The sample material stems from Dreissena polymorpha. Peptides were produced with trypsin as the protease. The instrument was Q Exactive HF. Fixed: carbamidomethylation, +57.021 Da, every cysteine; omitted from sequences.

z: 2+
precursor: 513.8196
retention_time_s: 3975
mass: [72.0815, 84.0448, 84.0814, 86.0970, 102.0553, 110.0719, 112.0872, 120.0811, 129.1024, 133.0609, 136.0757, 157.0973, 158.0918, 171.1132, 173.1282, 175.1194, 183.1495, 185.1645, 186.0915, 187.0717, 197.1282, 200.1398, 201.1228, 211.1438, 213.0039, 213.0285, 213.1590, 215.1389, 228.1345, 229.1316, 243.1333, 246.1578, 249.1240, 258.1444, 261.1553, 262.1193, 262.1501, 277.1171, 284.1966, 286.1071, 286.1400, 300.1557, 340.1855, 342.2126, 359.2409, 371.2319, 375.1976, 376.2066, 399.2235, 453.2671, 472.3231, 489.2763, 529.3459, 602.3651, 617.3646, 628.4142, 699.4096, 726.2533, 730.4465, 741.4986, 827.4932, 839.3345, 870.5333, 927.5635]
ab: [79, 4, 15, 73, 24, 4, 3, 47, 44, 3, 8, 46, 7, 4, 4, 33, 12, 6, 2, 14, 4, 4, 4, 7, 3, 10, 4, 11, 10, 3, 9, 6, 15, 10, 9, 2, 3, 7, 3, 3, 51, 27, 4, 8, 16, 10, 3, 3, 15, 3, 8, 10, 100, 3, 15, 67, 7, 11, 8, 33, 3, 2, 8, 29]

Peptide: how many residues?
10 residues.

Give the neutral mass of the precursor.
Evaluating 2 × (m/z − 1.00728) gives 1025.625 Da.

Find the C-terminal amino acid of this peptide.
Arginine, i.e. R.

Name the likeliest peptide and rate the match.
VGELVGILAR
How sure: 99%

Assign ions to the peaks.
Imm-V = 72.0815; Imm-E-H2O = 84.0448; Imm-L/I = 86.0970; Imm-E = 102.0553; Imm-R-NH3 = 112.0872; a2 = 129.1024; b2 = 157.0973; y1-NH3 = 158.0918; internal GI = 171.1132; y1 = 175.1194; internal LV-CO = 185.1645; internal GE = 187.0717; internal LV = 213.1590; internal EL-CO = 215.1389; y2-NH3 = 229.1316; internal EL = 243.1333; y2 = 246.1578; a3 = 258.1444; internal GIL = 284.1966; b3 = 286.1400; internal GEL = 300.1557; y3-NH3 = 342.2126; y3 = 359.2409; a4 = 371.2319; b4 = 399.2235; y4 = 472.3231; y5 = 529.3459; y6 = 628.4142; y7 = 741.4986; y8 = 870.5333; y9 = 927.5635

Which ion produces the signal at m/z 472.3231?
For m/z 472.3231, the assignment is y4: the last 4 residues (ILAR), charge 1+.